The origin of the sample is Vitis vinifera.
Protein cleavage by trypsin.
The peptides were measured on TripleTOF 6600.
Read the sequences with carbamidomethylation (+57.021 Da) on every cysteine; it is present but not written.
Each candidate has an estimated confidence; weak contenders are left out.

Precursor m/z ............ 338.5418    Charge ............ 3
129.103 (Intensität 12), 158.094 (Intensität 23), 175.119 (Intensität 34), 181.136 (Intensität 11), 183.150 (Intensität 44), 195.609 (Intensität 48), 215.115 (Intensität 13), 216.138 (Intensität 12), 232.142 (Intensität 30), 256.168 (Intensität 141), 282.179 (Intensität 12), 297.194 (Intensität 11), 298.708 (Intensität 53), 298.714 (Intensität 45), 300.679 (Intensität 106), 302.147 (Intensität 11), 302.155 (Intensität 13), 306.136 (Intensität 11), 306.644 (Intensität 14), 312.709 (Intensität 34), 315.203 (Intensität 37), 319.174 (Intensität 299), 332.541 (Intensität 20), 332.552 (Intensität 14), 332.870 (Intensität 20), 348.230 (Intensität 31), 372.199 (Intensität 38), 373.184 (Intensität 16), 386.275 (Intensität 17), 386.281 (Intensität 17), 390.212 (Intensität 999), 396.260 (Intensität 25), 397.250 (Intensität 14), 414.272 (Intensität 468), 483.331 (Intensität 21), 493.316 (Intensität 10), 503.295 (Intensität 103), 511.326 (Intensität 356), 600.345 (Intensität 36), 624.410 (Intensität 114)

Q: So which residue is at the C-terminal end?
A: R (arginine).

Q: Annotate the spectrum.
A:
m/z 175.119: y1 +R
m/z 232.142: y2 +G
m/z 319.174: y3 +S
m/z 390.212: y4 +A
m/z 195.609: y4^2
m/z 503.295: y5 +I
m/z 600.345: y6 +P
m/z 300.679: y6^2
m/z 216.138: b2 +KS
m/z 315.203: b3 +V
m/z 414.272: b4 +V
m/z 511.326: b5 +P
m/z 256.168: b5^2
m/z 624.410: b6 +I
m/z 312.709: b6^2
m/z 348.230: b7^2 +A
m/z 158.094: y1-NH3
m/z 215.115: y2-NH3
m/z 302.147: y3-NH3
m/z 372.199: y4-H2O
m/z 373.184: y4-NH3
m/z 297.194: b3-H2O
m/z 396.260: b4-H2O
m/z 397.250: b4-NH3
m/z 493.316: b5-H2O
m/z 386.275: a4
m/z 483.331: a5
m/z 332.541: parent-H2O^3
m/z 332.870: parent-NH3^3
m/z 282.179: internal-PIA

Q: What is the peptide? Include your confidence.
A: KSVVPIASGR
ID confidence: 0.99

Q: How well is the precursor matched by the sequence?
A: The calculated value is m/z 338.5416, and the resulting error is +0.6 ppm.